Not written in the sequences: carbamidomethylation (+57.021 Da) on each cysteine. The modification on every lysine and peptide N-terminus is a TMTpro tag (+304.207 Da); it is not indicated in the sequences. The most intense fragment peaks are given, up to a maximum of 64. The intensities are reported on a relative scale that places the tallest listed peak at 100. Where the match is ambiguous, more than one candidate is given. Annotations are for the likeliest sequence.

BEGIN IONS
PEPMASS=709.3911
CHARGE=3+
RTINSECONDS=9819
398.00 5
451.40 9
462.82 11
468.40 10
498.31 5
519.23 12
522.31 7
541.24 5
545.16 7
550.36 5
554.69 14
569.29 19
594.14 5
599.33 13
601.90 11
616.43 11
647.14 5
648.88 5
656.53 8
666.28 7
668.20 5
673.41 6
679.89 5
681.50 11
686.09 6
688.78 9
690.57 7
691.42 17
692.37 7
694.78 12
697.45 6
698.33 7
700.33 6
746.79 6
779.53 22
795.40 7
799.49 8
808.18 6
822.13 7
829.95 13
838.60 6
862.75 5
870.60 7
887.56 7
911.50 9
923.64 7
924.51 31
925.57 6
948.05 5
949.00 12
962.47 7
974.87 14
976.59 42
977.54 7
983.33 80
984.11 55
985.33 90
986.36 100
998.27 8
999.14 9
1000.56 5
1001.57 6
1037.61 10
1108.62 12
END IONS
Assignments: y5 at 616.43; y8 at 887.56; y11^2+ at 601.90; y14^2+ at 779.53; y15^2+ at 829.95; b1 at 468.40; b2 at 569.29; b4 at 795.40; b5 at 924.51; b5^2+ at 462.82; b6 at 1037.61; b7 at 1108.62; b15^2+ at 976.59; y4-NH3 at 498.31; y7-NH3 at 799.49; y8-NH3 at 870.60; y9-H2O at 1000.56; y9-NH3 at 1001.57; b5 iso1 at 925.57
Likeliest peptide: YTPEEIAMATVTALRR, high, 99%
PTMs: only the fixed ones; Elemental formula: C87[13C]7H157N23[15N]2O28S; Theoretical neutral mass: 2125.1526 Da; Precursor error: -0.5 ppm; Intensity explained: 27%; Bonds covered: 9 of 15; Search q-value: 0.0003; Stretches of unproven order: P3-E4, A9-V11, T12-R15

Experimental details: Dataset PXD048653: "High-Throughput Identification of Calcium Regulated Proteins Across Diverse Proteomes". Sample organism: Homo sapiens. HEK293T lysate mixed with EGTA, CaCl2, MgCl2 or both, heated 42-62 °C, soluble fraction collected; reduced, alkylated, SP3 cleanup, LysC/trypsin digestion, TMTpro labelling, fractionation; Orbitrap Eclipse LC-MS/MS. Conditions of this sample: strain: HEK293T; material: cell lysate, soluble fraction after heating; treatment: thermal gradient 42-62 °C (PISA); fraction: 2. The proteins underwent trypsin digestion. How were the spectra acquired? On Orbitrap Eclipse, using CID. Fragment tolerance: 0.5 m/z.